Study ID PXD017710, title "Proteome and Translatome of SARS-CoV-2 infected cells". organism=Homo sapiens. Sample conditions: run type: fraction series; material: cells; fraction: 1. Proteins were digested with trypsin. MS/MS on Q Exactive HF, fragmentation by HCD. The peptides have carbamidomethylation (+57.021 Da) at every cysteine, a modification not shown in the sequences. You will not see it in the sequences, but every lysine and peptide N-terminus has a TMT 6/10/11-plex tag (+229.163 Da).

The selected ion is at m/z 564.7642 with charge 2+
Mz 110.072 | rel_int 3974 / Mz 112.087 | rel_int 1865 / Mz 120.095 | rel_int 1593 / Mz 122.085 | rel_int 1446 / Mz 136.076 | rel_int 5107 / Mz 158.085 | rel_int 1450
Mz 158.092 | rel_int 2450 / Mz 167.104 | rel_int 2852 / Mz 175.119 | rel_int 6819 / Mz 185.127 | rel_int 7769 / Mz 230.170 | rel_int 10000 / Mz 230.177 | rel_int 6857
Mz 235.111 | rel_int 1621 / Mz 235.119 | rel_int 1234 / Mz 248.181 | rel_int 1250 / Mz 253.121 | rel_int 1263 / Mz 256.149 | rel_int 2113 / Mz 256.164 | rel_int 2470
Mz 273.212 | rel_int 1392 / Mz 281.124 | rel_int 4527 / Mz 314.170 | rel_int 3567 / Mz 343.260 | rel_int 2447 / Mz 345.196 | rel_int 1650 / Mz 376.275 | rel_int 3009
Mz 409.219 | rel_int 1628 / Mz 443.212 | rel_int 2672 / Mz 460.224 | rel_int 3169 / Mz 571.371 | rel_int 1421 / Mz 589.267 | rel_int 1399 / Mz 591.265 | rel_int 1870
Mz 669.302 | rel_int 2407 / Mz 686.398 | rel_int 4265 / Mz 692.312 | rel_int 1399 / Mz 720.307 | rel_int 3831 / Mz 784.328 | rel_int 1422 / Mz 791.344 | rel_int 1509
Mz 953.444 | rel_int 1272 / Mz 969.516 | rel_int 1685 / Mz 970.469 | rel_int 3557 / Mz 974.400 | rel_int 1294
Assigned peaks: 175.119 [y1], 409.219 [y3], 669.302 [y5], 784.328 [y6], 345.196 [b1], 460.224 [b2], 591.265 [b3], 720.307 [b4], 791.344 [b5], 158.092 [y1-NH3], 692.312 [a4], 112.087 [immonium R-NH3], 136.076 [immonium Y], 230.170 [tag ion]
Peptide candidates:
- DDMEAYR [near certain, 99%]
PTMs: only the fixed ones
Calculated mass: 1127.5120 Da
Precursor error: +1.6 ppm
Cleavages seen: 6 of 6
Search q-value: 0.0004
Protein: TBC1 domain family member 2A (TBC1D2, Q9BYX2)
Protein positions: 459-465
Protein's organism: Homo sapiens
Neutral mass: 1127.514 Da
Residues the ladder does not order: none